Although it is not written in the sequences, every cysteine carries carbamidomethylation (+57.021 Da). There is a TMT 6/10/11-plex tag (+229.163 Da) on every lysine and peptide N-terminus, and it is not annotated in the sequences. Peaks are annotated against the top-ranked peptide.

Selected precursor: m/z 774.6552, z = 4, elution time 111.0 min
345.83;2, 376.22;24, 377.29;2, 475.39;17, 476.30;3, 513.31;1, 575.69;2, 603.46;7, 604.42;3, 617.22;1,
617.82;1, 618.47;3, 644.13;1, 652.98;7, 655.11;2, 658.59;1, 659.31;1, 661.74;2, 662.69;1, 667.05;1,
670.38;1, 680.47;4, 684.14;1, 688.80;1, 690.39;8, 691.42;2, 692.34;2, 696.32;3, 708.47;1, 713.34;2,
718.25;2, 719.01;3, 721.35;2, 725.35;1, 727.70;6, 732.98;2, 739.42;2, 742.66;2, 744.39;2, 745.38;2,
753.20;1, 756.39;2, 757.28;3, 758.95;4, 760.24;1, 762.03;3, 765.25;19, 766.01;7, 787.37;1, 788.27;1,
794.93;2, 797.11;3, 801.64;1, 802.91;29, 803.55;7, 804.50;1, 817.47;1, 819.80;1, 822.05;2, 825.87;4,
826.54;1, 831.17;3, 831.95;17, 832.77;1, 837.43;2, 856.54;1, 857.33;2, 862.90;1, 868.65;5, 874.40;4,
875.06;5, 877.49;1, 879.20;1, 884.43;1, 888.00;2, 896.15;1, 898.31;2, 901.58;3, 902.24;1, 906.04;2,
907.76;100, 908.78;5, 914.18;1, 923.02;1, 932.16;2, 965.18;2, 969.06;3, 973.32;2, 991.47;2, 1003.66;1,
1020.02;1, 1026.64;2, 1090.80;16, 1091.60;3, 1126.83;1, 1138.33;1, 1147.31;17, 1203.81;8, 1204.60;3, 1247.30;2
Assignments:
- b23³⁺, 907.76
- y1, 376.22
- y2, 475.39
- b19²⁺, 1147.31
- b18²⁺, 1090.80
- y4, 690.39
- b20²⁺, 1203.81
- y3, 603.46
- y5, 803.55
- y2 iso1, 476.30
- b16²⁺, 969.06
- y12²⁺, 831.17
- y3 iso1, 604.42
- b13²⁺, 762.03
- y4²⁺, 345.83
- y1 iso1, 377.29
- y4 iso1, 691.42
- y5 iso1, 804.50
Call: NADNNSSAFTALSEERDQLLSQVK (secure)
Mods: only the fixed ones | Molecular formula: C125[13C]8H217N35[15N]2O47 | Explained intensity: 50% | Taxon: Homo sapiens | Order not shown by the fragments: N1-L12, E14-R16, D17-Q18

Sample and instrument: The analysed material came from Homo sapiens. Sample details: fraction: 2. Digestion: trypsin. Fragmentation by CID; spectra measured on Orbitrap Fusion Lumos. Fragment masses are of low resolution, good to about 0.5 m/z.